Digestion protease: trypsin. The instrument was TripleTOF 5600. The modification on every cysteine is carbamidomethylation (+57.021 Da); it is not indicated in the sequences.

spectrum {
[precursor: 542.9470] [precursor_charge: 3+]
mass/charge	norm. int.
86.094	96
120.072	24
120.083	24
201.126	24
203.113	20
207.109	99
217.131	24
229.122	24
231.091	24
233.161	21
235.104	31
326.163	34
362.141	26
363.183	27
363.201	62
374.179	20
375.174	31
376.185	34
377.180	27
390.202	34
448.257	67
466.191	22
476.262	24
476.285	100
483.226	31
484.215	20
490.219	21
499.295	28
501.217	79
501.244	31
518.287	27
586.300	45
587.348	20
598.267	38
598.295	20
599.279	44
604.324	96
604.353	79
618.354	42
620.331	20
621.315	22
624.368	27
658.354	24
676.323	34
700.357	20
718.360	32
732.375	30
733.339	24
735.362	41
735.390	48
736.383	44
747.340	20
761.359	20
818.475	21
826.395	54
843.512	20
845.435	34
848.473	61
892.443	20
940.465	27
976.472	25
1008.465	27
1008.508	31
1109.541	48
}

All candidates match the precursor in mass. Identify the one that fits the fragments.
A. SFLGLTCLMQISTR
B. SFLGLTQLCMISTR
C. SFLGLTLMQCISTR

Answer: A, SFLGLTCLMQISTR. Counting the matched b and y ions gives 8 for A, 5 for B and 5 for C.

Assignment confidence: 99%
Peak labels: 86.094 imm L/I; 120.083 imm F; 207.109 a2; 235.104 b2; 363.201 y3; 375.174 internal LTC; 476.285 y4; 604.353 y5; 718.360 y6-NH3; 735.390 y6; 761.359 b7-H2O; 848.473 y7; 892.443 b8; 1008.508 y8; 1109.541 y9